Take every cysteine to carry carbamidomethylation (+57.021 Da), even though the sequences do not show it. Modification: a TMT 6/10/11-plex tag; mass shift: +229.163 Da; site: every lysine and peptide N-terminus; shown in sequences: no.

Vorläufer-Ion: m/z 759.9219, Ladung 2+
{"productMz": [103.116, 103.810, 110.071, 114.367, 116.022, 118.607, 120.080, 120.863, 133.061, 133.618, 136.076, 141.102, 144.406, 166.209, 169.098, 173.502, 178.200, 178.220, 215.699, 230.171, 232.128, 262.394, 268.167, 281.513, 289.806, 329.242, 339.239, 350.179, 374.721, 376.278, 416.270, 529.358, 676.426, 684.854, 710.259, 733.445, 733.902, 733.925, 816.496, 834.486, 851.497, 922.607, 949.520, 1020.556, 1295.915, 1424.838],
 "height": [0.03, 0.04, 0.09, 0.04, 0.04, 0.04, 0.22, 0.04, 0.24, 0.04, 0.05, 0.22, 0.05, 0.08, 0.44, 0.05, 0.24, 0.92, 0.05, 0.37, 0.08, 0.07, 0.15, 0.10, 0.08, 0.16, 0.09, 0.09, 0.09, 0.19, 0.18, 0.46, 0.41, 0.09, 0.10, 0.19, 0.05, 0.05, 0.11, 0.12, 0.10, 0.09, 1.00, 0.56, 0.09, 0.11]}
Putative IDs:
1) VSLFGTDAPAVVN	99%
Elemental formula: C66[13C]4H112N15[15N]O21; Calculated monoisotopic mass: 1517.8292 Da; Mass error: -0.0 ppm; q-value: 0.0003; Organism: Mus musculus; Precursor neutral mass: 1517.829 Da; Specificity: one end was not made by the enzyme
Peak identities: F immonium at 120.080; y1 at 133.061; int AP-CO at 141.102; int AP at 169.098; whole tag at 230.171; y2 at 232.128; int PAV at 268.167; b1 at 329.242; b2 at 416.270; b3 at 529.358; b4 at 676.426; b5 at 733.445; b6 at 834.486; b7 at 949.520; b8 at 1020.556

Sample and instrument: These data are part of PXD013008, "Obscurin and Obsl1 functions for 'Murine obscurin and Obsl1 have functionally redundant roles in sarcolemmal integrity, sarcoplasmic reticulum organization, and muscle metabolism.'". Species of origin: Mus musculus. Proteins were cut into peptides with trypsin. The instrument in this experiment was LTQ Orbitrap Elite; ions were fragmented by HCD.